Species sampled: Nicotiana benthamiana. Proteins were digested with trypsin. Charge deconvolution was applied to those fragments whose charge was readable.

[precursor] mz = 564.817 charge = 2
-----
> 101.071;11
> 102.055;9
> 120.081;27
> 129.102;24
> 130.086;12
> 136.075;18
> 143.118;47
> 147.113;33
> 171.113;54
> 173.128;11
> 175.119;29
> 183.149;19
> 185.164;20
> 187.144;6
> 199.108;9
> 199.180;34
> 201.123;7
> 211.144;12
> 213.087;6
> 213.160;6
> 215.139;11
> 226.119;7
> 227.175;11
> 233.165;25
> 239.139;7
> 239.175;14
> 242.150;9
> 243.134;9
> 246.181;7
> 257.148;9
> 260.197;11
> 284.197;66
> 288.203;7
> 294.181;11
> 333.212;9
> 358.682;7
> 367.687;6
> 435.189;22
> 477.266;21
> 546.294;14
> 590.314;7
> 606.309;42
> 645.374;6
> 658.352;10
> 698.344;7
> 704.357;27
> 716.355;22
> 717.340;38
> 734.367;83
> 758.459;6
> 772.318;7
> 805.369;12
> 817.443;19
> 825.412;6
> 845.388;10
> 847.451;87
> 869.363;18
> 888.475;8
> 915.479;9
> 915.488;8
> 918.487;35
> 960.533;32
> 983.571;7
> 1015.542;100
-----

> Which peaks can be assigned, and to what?
y1 at 147.113; y2 at 260.197; y6 at 590.314; y7 at 704.357; y8 at 817.443; y9 at 918.487; y10 at 1015.542; b2 at 211.144; y1-H2O at 129.102; y1-NH3 at 130.086; b3-H2O at 294.181; a2 at 183.149; a3 at 284.197; imm(E) at 102.055

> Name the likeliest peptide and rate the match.
LPTINGSGELK, probability 99%

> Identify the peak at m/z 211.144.
It is b2 at m/z 211.144: the first 2 residues (LP), charge 1+.

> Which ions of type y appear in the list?
y1, y2, y6, y7, y8, y9 and y10.